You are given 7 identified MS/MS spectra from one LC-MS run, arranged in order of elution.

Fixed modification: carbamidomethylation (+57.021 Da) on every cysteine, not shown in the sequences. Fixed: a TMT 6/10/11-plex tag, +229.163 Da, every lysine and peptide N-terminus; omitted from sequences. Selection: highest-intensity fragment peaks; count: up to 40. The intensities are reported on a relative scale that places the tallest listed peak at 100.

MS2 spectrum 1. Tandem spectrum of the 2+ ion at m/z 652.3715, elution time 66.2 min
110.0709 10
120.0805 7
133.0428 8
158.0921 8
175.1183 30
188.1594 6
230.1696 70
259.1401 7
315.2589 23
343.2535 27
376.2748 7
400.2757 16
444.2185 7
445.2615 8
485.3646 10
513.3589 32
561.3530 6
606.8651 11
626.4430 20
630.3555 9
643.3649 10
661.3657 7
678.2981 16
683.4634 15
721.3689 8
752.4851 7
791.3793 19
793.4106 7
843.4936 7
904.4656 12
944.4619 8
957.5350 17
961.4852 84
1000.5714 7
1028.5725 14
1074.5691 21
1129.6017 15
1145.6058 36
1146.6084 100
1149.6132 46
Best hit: IGLLGCNATR (confident, 99%)
Calculated mass: 1302.7281 Da
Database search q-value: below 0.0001
Source protein: Alanine--glyoxylate aminotransferase (AGXT, P41689)
Position in protein: 383-392
Organism: Felis catus
Annotated peaks:
133.0428: Imm-C(cam)
158.0921: y1-NH3
175.1183: y1
230.1696: tag ion
259.1401: y2-NH3
315.2589: a1
343.2535: b1
400.2757: b2
444.2185: y4-NH3
485.3646: a3
513.3589: b3
626.4430: b4
643.3649: precursor-H2O++
678.2981: y6
683.4634: b5
791.3793: y7
843.4936: b6
904.4656: y8
944.4619: y9-NH3
957.5350: b7
961.4852: y9
1000.5714: a8
1028.5725: b8

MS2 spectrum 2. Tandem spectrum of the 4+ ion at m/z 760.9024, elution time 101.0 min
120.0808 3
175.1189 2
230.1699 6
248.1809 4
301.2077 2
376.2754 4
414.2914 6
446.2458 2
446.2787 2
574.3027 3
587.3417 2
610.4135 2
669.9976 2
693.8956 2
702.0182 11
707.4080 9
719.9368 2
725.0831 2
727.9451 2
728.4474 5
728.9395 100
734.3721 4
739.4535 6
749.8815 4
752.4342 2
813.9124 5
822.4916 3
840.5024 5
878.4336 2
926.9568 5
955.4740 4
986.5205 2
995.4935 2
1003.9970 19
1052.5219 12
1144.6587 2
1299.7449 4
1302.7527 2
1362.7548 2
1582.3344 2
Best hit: ALPVETPPPGPEGAPSAPRPVPGACFSR (fairly confident, 90%)
Calculated mass: 3039.5803 Da
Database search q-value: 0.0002
Source protein: Selenoprotein O (SELENOO, A0ABI7ZX50)
Position in protein: 61-88
Organism: Felis catus
Annotated peaks:
120.0808: Imm-F
175.1189: y1
230.1699: tag ion
301.2077: b1
414.2914: b2
610.4135: b4
702.0182: y21+++
734.3721: y22+++
739.4535: b5
749.8815: y14++
813.9124: y16++
822.4916: b6-H2O
840.5024: b6
878.4336: y17++
926.9568: y18++
955.4740: y19++
1003.9970: y20++
1052.5219: y21++

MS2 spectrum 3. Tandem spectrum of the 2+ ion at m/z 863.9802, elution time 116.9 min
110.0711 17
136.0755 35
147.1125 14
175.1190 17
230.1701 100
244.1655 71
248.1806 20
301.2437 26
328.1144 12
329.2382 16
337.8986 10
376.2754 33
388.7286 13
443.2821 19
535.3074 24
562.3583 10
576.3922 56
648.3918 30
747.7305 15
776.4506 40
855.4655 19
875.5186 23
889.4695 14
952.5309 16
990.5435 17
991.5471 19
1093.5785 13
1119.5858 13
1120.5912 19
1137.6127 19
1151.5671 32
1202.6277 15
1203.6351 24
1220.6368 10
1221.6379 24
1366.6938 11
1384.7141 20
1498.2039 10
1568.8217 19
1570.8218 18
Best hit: VNFGQNFDSLK (confident, 99%)
Calculated mass: 1725.9456 Da
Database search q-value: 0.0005
Source protein: VWFA domain-containing protein (COL6A6, A0ABI7ZNB0)
Position in protein: 592-602
Organism: Felis catus
Annotated peaks:
230.1701: tag ion
301.2437: a1
329.2382: b1
376.2754: y1
443.2821: b2
562.3583: a3
576.3922: y3
855.4655: precursor-NH3++
889.4695: b6
952.5309: y6
1120.5912: y8-NH3
1137.6127: y8
1151.5671: b8

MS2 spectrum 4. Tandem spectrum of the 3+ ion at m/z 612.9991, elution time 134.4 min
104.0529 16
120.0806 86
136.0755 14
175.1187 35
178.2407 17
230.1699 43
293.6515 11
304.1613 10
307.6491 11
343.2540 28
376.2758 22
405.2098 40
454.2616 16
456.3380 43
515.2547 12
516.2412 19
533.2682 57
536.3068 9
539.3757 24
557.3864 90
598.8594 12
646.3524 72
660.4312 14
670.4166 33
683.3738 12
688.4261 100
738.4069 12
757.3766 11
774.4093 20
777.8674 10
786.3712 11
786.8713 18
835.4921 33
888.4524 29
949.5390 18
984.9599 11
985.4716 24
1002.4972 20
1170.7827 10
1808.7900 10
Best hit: LLTMFNNQLQTER (confident, 99%)
Calculated mass: 1835.9767 Da
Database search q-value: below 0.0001
Annotated peaks:
104.0529: Imm-M
120.0806: Imm-F
175.1187: y1
230.1699: tag ion
304.1613: y2
343.2540: b1
405.2098: y3
456.3380: b2
515.2547: y4-H2O
516.2412: y4-NH3
533.2682: y4
539.3757: b3-H2O
557.3864: b3
646.3524: y5
660.4312: a4
670.4166: b4-H2O
688.4261: b4
757.3766: y6-NH3
774.4093: y6
835.4921: b5
888.4524: y7
949.5390: b6
985.4716: y8-NH3
1002.4972: y8

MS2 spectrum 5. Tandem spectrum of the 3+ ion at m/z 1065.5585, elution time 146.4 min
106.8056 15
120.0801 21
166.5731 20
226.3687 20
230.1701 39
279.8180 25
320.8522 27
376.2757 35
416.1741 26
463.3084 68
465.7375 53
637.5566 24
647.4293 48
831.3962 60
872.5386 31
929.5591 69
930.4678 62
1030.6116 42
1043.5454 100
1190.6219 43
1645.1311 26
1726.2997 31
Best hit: QGAACNVLFVNSVDMESLTGPQAISK (fairly confident, 90%)
Calculated mass: 3193.6517 Da
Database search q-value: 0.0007
Source protein: Tensin 1 (TNS1, A0ABI7Y9K7)
Position in protein: 1761-1786
Organism: Felis catus
Annotated peaks:
120.0801: Imm-F
230.1701: tag ion
376.2757: y1
463.3084: y2
647.4293: y4
831.3962: b6
872.5386: y6
929.5591: y7
930.4678: b7
1030.6116: y8
1043.5454: b8
1190.6219: b9

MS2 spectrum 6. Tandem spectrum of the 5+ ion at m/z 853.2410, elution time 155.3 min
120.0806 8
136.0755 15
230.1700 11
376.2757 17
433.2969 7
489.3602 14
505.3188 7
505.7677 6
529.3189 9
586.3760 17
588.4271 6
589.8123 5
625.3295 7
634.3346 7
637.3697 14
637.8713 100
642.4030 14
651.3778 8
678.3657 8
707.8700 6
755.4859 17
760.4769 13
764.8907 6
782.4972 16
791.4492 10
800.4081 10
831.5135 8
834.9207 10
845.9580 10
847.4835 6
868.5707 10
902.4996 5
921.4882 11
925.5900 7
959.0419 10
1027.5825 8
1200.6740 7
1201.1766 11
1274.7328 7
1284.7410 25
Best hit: GVHQPFDVSAFNASYSDSGLFGIYTISQAAAAGDVIK (fairly confident, 90%)
Calculated mass: 4261.1737 Da
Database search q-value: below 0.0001
Source protein: Ubiquinol-cytochrome c reductase core protein 2 (UQCRC2, A0ABI7YQ76)
Position in protein: 316-352
Organism: Felis catus
Annotated peaks:
120.0806: Imm-F
136.0755: Imm-Y
230.1700: tag ion
376.2757: y1
489.3602: y2
505.7677: b7++
588.4271: y3
589.8123: b9-H2O++
625.3295: b10-H2O++
634.3346: b10++
651.3778: b4
707.8700: b11++
760.4769: y5
764.8907: b12++
800.4081: b13++
831.5135: y6
834.9207: b14-H2O++
Further peaks fit a co-eluting peptide: DLAILLGMLDPAEKDEK (3+), giving y2 505.3188, b3 529.3189, b4 642.4030, b5 755.4859, b6 868.5707, b7 925.5900, y7 1274.7328, b10 1284.7410

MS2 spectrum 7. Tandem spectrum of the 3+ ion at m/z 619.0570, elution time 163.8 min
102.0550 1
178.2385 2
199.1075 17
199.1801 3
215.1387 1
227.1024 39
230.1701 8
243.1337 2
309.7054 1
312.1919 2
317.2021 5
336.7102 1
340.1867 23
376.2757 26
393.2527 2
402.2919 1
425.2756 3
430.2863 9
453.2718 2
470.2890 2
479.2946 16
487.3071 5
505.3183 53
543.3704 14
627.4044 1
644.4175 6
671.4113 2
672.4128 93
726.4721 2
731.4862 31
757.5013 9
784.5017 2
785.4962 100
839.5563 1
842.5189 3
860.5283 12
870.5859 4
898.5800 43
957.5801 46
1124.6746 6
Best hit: SLLELIPELIEK (confident, 99%)
Calculated mass: 1854.1483 Da
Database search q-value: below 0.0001
Source protein: PROP1-like PPR domain-containing protein (LRPPRC, A0ABI7XU63)
Position in protein: 1316-1327
Organism: Felis catus
Annotated peaks:
102.0550: Imm-E
199.1075: int PE-CO
215.1387: int LE-CO
227.1024: int PE
230.1701: tag ion
243.1337: int LE
309.7054: y3++
317.2021: b1
340.1867: int IPE
376.2757: y1
402.2919: a2
430.2863: b2
453.2718: int ELIP
470.2890: y6-H2O++
479.2946: y6++
487.3071: y2-H2O
505.3183: y2
543.3704: b3
644.4175: a4
672.4128: b4
731.4862: y4
757.5013: a5
785.4962: b5
842.5189: y5-H2O
860.5283: y5
870.5859: a6
898.5800: b6
957.5801: y6
1124.6746: b8

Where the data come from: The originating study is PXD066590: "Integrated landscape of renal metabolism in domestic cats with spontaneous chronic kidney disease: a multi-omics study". Sample origin: Felis catus. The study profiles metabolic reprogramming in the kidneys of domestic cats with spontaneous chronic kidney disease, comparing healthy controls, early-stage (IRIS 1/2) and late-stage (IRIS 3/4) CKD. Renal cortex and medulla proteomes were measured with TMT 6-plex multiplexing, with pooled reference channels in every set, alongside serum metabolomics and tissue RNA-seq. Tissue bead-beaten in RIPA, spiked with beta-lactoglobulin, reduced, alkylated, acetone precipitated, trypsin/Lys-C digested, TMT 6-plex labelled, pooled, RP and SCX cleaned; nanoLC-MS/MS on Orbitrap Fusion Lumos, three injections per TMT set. Recorded for this sample: material: kidney medulla. Proteins were subjected to digestion with trypsin. For these measurements the instrument was Orbitrap Fusion Lumos.